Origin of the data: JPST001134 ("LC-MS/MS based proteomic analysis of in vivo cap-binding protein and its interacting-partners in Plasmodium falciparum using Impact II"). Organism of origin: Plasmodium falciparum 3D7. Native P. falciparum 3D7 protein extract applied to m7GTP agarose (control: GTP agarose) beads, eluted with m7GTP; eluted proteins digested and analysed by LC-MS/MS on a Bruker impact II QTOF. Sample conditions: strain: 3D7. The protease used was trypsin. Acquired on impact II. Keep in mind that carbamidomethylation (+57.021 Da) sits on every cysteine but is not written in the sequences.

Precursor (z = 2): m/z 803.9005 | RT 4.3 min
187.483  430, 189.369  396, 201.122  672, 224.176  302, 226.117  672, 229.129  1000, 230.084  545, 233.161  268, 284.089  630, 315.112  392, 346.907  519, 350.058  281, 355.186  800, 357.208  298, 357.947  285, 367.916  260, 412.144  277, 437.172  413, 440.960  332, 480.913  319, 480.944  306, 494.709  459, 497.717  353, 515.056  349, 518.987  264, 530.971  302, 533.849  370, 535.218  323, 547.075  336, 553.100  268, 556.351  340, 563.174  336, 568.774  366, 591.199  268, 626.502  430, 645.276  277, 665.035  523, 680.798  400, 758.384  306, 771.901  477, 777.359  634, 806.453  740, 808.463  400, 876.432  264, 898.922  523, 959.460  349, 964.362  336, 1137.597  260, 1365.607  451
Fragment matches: 777.359 [y7]; 876.432 [y8]; 568.774 [y10(2+)]; 1365.607 [y12]; 357.208 [b3]; 959.460 [b8]; 224.176 [b2-H2O]; 771.901 [precursor-CH4SO(2+)]
What it could be:
* KIDNLM[Oxidation]VEELDGSK (prob. 0.90)
Modified residues: oxidation on M6
Formula: C67H115N17O26S
Mass error: -3.4 ppm
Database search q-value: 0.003
Protein: Enolase (ENO, Q8IJN7)
Position in protein: 89-102
Observed mass: 1605.786 Da